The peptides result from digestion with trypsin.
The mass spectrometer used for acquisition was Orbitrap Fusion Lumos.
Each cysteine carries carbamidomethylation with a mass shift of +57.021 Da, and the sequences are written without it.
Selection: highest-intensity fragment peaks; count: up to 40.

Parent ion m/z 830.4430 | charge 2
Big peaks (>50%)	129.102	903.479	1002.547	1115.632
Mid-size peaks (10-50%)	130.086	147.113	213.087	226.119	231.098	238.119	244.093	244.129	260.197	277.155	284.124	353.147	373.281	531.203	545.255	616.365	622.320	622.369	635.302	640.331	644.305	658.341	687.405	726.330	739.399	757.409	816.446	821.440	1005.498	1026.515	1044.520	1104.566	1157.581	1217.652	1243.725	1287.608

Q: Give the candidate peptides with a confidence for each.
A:
  ETADKLVSEANELIK - very high

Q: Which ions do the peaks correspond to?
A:
m/z 129.102: y1-H2O
m/z 130.086: y1-NH3
m/z 147.113: y1
m/z 213.087: b2-H2O
m/z 231.098: b2
m/z 244.093: internal-NE
m/z 244.129: internal-DK
m/z 260.197: y2
m/z 284.124: b3-H2O
m/z 373.281: y3
m/z 545.255: b5
m/z 616.365: y5
m/z 622.369: y11^2
m/z 635.302: b12-H2O^2
m/z 640.331: b6-H2O
m/z 644.305: b12^2
m/z 658.341: b6
m/z 687.405: y6
m/z 739.399: b7-H2O
m/z 757.409: b7
m/z 816.446: y7
m/z 821.440: parent-H2O^2
m/z 903.479: y8
m/z 1002.547: y9
m/z 1026.515: b10-H2O
m/z 1044.520: b10
m/z 1115.632: y10
m/z 1243.725: y11
m/z 1287.608: b12

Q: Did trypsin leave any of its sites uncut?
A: The chain stayed uncut after K5, which makes 1.

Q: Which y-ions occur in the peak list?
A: y1, y2, y3, y5, y6, y7, y8, y9, y10 and y11.

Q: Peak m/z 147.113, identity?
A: m/z 147.113 is assigned as y1, that is, the last residue (K), charge 1+.